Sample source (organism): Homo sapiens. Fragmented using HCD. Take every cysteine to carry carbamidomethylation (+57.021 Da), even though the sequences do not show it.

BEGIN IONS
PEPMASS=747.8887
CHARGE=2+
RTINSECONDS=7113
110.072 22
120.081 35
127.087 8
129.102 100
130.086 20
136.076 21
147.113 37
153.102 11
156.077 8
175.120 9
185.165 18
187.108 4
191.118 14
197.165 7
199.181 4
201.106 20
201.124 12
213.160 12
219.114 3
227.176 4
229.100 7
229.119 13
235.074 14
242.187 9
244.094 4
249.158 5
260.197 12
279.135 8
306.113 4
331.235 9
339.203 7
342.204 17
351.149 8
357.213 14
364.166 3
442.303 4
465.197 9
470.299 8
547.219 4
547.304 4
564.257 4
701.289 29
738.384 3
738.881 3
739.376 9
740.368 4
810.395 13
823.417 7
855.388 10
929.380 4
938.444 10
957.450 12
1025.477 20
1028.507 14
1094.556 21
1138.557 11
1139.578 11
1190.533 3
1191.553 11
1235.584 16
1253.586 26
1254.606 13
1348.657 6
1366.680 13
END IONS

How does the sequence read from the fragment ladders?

The precursor's neutral mass is 1493.763 Da, given m/z 747.8887 and charge 2+.

With water plus a proton (19.018) as the starting point, the y ladder from the C-terminus reads:
y1 147.113: +128.095 = K
y2 260.197: +113.084 = L/I
y3 331.235: +71.038 = A
y5 547.304: +216.069 = a gap consistent with D + T, or E + S
y7 823.417: +276.113 = a gap consistent with E + F
y8 938.444: +115.027 = D
y9 1025.477: +87.033 = S
y10 1138.557: +113.080 = L/I
y11 1253.586: +115.029 = D
y12 1366.680: +113.094 = L/I
MH+ exceeds the last y ion by 128.09, corresponding to K

Here is the b series, read from the N-terminus and starting from a proton (1.007):
b2 242.187: +241.180 = a gap consistent with K + L/I
b3 357.213: +115.026 = D
b4 470.299: +113.086 = L/I
b(n) 1235.584: +765.285 = a gap that this step does not resolve
b(n) 1348.657: +113.073 = L/I
Mass difference, last b ion to MH+ minus H2O: 128.10 = K

That gives KLDLSD<276.113><216.069>ALK; these steps do not settle the rest. L stands for leucine or isoleucine, which have the same mass.

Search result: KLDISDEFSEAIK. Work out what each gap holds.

EF accounts for the 276.113 gap (calc. 276.111).
SE accounts for the 216.069 gap (calc. 216.075).
The whole peptide comes to 1493.761 Da, against 1493.763 measured.

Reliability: 99%
Annotation: F immonium (120.08) | y1-H2O (129.10) | y1-NH3 (130.09) | y1 (147.11) | b2 (242.19) | y2 (260.20) | y3 (331.24) | b3-H2O (339.20) | int LDI (342.20) | b3 (357.21) | a4 (442.30) | b4 (470.30) | y5 (547.30) | parent-H2O(2+) (738.88) | parent-NH3(2+) (739.38) | y7 (823.42) | y8 (938.44) | y9 (1025.48) | y10 (1138.56) | b11 (1235.58) | y11 (1253.59) | b12 (1348.66) | y12 (1366.68)